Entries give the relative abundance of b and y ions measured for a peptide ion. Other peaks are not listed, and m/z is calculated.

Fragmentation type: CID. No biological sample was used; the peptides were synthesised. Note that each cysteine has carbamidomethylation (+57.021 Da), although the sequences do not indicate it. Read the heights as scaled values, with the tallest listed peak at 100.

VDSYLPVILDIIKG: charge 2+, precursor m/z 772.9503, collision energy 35
317.218	2	y3
430.302	2	y4
465.198	2	b4
484.313	1	y9²⁺
545.329	10	y5
578.282	23	b5
658.413	9	y6
675.335	2	b6
723.416	3	y13²⁺
735.434	17	b13²⁺
774.403	3	b7
870.566	3	y8
887.487	4	b8
967.619	100	y9
1000.571	5	b9
1115.598	3	b10
1228.682	3	b11
1341.766	7	b12

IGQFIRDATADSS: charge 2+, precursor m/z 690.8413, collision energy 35
299.171	6	b3
308.109	4	y3
379.146	3	y4
411.683	2	y8²⁺
415.730	3	b7²⁺
446.240	7	b4
468.225	1	y9²⁺
480.194	14	y5
501.772	8	b9²⁺
537.291	8	b10²⁺
541.759	3	y10²⁺
551.231	4	y6
559.324	9	b5
594.804	60	b11²⁺
605.789	4	y11²⁺
634.299	8	y12²⁺
638.320	100	b12²⁺
666.258	4	y7
715.425	9	b6
822.359	17	y8
830.452	8	b7
901.489	32	b8
935.443	9	y9
1002.537	32	b9
1073.574	38	b10
1082.511	9	y10
1188.601	14	b11

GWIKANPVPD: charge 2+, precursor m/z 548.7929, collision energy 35
231.098	48	y2
244.108	1	b2
384.214	2	b7²⁺
427.219	2	y4
433.748	8	b8²⁺
482.274	2	b9²⁺
520.282	2	y9²⁺
670.367	3	b6
740.394	2	y7
853.478	1	y8
866.488	100	b8